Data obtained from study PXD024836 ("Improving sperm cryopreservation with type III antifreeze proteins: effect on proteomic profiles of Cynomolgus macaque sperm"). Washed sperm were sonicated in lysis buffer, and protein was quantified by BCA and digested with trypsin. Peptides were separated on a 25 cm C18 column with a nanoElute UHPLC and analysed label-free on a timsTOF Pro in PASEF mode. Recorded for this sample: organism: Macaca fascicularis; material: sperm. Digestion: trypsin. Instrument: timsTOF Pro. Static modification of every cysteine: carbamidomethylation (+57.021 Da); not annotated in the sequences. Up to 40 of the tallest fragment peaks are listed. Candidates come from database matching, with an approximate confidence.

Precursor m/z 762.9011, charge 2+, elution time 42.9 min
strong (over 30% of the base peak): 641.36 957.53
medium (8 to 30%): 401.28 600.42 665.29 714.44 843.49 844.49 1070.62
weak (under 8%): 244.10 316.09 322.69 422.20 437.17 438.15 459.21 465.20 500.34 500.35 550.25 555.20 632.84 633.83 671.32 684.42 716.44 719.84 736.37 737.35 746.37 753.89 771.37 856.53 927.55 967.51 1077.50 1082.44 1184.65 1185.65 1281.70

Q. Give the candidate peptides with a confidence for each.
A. ENPNLNEDVVLIR
Assignment confidence: 0.99

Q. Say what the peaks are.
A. 401.28 [y3], 437.17 [b4-H2O], 438.15 [b4-NH3], 500.35 [y4], 550.25 [b5-H2O], 632.84 [y11-NH3++], 641.36 [y11++], 665.29 [b6-NH3], 714.44 [y6], 753.89 [parent-H2O++], 843.49 [y7], 844.49 [y7 isotope], 957.53 [y8], 1070.62 [y9], 1184.65 [y10], 1185.65 [y10 isotope], 1281.70 [y11]

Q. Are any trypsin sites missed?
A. Zero.